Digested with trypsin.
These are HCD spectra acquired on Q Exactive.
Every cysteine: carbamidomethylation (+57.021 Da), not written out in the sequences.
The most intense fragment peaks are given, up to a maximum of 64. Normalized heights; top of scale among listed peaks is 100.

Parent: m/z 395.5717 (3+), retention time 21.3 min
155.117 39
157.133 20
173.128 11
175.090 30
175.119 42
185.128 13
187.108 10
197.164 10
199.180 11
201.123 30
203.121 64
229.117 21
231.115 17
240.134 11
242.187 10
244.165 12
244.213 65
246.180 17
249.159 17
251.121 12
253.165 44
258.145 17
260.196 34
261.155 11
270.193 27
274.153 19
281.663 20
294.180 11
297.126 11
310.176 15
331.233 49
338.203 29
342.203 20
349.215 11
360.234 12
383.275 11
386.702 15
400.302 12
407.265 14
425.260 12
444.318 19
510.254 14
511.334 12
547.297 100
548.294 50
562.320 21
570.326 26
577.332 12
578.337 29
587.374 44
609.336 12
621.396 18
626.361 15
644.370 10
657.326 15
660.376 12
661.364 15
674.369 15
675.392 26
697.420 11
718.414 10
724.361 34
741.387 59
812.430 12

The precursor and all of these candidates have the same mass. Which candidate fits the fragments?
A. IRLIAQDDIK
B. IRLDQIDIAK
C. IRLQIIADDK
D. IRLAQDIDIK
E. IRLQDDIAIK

E

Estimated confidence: 99%
Ion assignments:
y2-H2O	242.187
b2-NH3	253.165
y2	260.196
b2	270.193
y3	331.233
b3	383.275
y4	444.318
b4	511.334
b5-NH3	609.336
b5	626.361
y6	674.369
b6-NH3	724.361
b6	741.387